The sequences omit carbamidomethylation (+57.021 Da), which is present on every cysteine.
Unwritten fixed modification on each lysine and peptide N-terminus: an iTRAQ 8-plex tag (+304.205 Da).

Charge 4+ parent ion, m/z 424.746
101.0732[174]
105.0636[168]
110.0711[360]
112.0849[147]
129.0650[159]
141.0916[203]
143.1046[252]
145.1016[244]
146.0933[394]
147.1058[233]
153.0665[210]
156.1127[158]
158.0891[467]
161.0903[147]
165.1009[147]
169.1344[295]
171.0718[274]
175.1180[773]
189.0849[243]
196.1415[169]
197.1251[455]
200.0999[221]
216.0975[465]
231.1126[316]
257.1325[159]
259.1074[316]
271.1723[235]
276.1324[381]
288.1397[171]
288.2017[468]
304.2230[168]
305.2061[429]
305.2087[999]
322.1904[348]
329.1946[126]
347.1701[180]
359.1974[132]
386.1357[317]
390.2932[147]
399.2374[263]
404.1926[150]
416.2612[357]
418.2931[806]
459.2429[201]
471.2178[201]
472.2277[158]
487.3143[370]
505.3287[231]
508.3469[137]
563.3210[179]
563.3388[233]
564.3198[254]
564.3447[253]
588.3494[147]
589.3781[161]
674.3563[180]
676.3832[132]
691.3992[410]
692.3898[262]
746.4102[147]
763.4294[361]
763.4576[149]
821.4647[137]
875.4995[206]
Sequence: LSTSQIAQFQIR
Reliability: firm
Close rivals: -
Mods: only the fixed ones
Bond coverage: 8 of 11
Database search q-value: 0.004
Source protein: Carnitine O-palmitoyltransferase 1, muscle isoform (CPT1B, A0ABI7Z9M6)
Protein's organism: Felis catus
Stretches of unproven order: T3-Q5, I6-A7
Fragment matches: y1 175.1180 | y2 288.2017 | y3 416.2612 | y4 563.3388 | y5 691.3992 | y7 875.4995 | b1 418.2931 | b2 505.3287 | b5 821.4647 | y2-NH3 271.1723 | y3-NH3 399.2374 | y5-NH3 674.3563 | b2-H2O 487.3143 | int(AQF) 347.1701 | int(QFQ) 404.1926

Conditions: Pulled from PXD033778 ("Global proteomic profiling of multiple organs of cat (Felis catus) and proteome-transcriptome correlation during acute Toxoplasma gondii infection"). The sample analysed here came from Felis catus. The enzyme used for digestion was trypsin. Spectra from TripleTOF 5600.